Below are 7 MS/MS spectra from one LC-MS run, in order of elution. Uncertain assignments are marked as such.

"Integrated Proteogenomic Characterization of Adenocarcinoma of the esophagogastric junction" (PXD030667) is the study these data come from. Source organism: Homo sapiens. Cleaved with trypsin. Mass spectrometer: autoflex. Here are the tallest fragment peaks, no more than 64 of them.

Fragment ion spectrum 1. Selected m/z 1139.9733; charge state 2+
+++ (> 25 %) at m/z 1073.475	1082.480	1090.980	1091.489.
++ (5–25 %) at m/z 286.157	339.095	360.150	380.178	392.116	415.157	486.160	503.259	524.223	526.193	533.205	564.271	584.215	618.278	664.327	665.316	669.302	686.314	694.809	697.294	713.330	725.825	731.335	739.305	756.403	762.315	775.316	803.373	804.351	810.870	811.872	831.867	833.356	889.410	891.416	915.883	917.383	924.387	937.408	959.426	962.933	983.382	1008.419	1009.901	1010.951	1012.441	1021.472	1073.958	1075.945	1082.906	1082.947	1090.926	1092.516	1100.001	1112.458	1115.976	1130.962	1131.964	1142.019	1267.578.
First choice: NSGSSQGLGGS(ph)PGSHSHTTMANK
Assignment confidence: probable, 85%
Fragment assignments:
360.15 int GSSQ
415.16 b5-H2O
564.27 y5
665.32 y6
713.33 b8-H2O
725.83 y15-H3PO4²⁺
731.34 b8
810.87 y17-H3PO4²⁺
889.41 y8
1009.90 b21²⁺
1010.95 y20²⁺
1073.96 y22-H2O²⁺
1082.95 y22²⁺
1090.98 parent-H3PO4²⁺
1091.49 parent-H3PO4²⁺ M+1
1130.96 parent-H2O²⁺
1267.58 y12

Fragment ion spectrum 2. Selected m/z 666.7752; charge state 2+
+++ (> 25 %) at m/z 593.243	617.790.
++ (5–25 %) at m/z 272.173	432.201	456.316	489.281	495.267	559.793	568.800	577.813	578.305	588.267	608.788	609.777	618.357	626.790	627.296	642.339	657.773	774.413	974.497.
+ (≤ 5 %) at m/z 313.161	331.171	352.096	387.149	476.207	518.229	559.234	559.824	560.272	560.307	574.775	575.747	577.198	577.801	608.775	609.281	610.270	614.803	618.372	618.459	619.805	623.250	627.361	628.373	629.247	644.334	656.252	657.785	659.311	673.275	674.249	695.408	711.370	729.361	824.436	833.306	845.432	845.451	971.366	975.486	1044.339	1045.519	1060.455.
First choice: SRS(ph)LS(ph)PIC(cam)PR
Assignment confidence: possible, 50%
Close rivals: S(ph)RSLS(ph)PIC(cam)PR (possible, 50%)
These differ only in where the modification sits.
Fragment assignments, taking the likeliest candidate:
272.17 y2
313.16 b3-H3PO4
432.20 y3
593.24 b5-H3PO4
617.79 parent-H3PO4²⁺
642.34 y5
657.77 parent-H2O²⁺
711.37 y6-H3PO4
824.44 y7-H3PO4
1060.46 b9-H3PO4

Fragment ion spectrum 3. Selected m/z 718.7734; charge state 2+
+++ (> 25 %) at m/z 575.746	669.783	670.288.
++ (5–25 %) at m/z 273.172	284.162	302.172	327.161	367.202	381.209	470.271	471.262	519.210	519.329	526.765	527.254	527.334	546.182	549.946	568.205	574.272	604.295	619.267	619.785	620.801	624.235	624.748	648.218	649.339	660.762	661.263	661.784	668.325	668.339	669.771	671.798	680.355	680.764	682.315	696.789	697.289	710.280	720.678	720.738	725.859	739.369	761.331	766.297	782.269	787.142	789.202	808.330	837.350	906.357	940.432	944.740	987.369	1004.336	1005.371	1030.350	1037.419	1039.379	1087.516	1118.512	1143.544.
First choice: TSLMS(ph)AES(ph)PTPR
Assignment confidence: probable, 95%
Fragment assignments:
284.16 b3-H2O
302.17 b3
470.27 y4
519.21 y9-H3PO4²⁺
568.21 y9²⁺
575.75 y10-H3PO4²⁺
619.27 y5-H2O
624.75 y10²⁺
668.34 y6-H3PO4
669.78 parent-H3PO4²⁺
710.28 parent-NH3²⁺
739.37 y7-H3PO4
782.27 b7-H2O
837.35 y7
906.36 y8-H3PO4
1004.34 y8
1037.42 y9-H3PO4

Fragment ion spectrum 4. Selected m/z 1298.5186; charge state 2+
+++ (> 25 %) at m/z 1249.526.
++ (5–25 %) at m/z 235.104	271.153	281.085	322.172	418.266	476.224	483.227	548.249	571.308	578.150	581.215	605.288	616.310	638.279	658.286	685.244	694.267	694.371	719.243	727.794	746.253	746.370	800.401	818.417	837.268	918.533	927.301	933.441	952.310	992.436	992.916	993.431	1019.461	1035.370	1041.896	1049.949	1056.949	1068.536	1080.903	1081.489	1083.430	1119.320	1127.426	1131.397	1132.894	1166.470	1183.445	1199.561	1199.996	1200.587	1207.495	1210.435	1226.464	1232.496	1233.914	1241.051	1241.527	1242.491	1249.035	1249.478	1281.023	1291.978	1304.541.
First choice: NRPDYVS(ph)EEEEDDEDFETAVK
Assignment confidence: possible, 50%
Close rivals: NRPDY(ph)VSEEEEDDEDFETAVK (unlikely, 10%)
These differ only in where the modification sits.
Fragment assignments, taking the likeliest candidate:
271.15 b2
418.27 y4
483.23 b4
694.37 y6
1080.90 b17-H2O²⁺
1131.40 b18-H2O²⁺
1232.50 y20-H2O²⁺
1249.53 parent-H3PO4²⁺

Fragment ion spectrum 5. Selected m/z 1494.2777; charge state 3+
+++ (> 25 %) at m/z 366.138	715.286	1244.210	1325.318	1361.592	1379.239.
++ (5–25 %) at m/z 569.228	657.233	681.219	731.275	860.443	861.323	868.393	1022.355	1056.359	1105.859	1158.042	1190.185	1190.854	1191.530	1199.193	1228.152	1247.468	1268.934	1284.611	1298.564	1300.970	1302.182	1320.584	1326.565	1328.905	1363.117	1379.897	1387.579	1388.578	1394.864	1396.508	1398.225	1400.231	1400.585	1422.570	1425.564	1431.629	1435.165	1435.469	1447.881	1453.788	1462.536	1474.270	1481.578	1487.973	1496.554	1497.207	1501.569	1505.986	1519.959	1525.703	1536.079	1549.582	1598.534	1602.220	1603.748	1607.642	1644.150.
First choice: no confident match

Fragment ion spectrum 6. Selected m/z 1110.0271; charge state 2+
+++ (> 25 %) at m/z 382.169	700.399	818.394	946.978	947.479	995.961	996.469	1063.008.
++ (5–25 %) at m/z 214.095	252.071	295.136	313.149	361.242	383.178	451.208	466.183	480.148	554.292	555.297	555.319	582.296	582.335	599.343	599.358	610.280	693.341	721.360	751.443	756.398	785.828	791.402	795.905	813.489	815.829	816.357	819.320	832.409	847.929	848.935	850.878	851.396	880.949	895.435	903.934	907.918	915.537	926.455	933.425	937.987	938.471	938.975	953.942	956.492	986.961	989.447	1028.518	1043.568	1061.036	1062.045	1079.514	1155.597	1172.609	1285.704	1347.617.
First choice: DIPTNS(ph)PELEETLTHTITK
Assignment confidence: confident, 98%
Fragment assignments:
313.15 int PTN
361.24 y3
480.15 int PTNS(ph)
582.34 y5-NH3
599.36 y5
610.28 b6-H3PO4
700.40 y6
756.40 y13²⁺
813.49 y7
847.93 y15-H3PO4²⁺
946.98 y17-H3PO4²⁺
947.48 y17-H3PO4²⁺ M+1
986.96 y17-H2O²⁺
995.96 y17²⁺
1043.57 y9
1061.04 parent-H3PO4²⁺
1155.60 y10-NH3
1172.61 y10
1285.70 y11

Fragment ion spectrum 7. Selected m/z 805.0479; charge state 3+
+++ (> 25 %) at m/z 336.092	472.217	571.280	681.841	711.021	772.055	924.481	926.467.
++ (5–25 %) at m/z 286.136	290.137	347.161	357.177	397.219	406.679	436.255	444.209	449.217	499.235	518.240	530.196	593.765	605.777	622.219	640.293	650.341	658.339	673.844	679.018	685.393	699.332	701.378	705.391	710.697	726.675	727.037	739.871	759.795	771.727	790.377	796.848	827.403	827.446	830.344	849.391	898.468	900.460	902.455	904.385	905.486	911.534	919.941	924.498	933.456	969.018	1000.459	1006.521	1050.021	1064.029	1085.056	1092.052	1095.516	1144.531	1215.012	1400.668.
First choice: EVGWVQQVPNATT(ph)PPATLPSSGP
Assignment confidence: likely, 75%
Close rivals: EVGWVQQVPNAT(ph)TPPATLPSSGP (unlikely, 10%)
These differ only in where the modification sits.
Fragment assignments, taking the likeliest candidate:
286.14 b3
347.16 y4
444.21 y5
472.22 b4
571.28 b5
658.34 y7
699.33 b6
827.40 b7
898.47 a8
905.49 y10-H2O
926.47 b8
1006.52 y11-H3PO4